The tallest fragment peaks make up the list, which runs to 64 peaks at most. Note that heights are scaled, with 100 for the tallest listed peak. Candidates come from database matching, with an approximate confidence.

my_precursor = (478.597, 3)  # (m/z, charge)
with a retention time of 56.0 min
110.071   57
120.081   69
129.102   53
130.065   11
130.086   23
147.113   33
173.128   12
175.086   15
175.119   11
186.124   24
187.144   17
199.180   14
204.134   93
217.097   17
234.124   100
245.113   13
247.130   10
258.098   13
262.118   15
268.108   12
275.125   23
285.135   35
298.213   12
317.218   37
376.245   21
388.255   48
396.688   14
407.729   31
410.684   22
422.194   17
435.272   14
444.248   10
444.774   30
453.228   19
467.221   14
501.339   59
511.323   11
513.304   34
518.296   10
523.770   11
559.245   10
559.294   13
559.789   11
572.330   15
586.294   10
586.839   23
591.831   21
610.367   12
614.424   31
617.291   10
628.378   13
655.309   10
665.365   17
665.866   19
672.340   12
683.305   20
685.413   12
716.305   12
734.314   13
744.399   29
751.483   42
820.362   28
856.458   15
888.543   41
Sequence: NFFHHHIIAIGK - 99%
Modified residues: none
Chemical formula: C69H100N20O14
Calculated monoisotopic mass: 1432.7728 Da
Source protein: Glycerophosphocholine phosphodiesterase GDE1 (GDE1, Q02979)
Species: Saccharomyces cerevisiae
Neutral mass: 1432.769 Da
Assignments: imm. H (110.07), imm. F (120.08), y(1)-H2O (129.10), y(1)-NH3 (130.09), y(1) (147.11), y(2)-H2O (186.12), y(2) (204.13), a(2) (234.12), internal-HH-CO (247.13), b(2) (262.12), internal-HH (275.13), internal-FH (285.14), internal-IIA (298.21), y(3) (317.22), y(7) 2+ (376.25), y(4) (388.26), b(6) 2+ (410.68), internal-FHH (422.19), internal-HIIA (435.27), y(8) 2+ (444.77), y(5) (501.34), y(9) 2+ (513.30), b(8) 2+ (523.77), y(10) 2+ (586.84), y(6) (614.42), a(5) (655.31), b(5) (683.31), y(7) (751.48), b(6) (820.36), y(8) (888.54)

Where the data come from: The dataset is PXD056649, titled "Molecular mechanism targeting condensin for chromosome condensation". Origin (species): Saccharomyces cerevisiae. Protease used: trypsin. Acquisition was done on Orbitrap Fusion Lumos.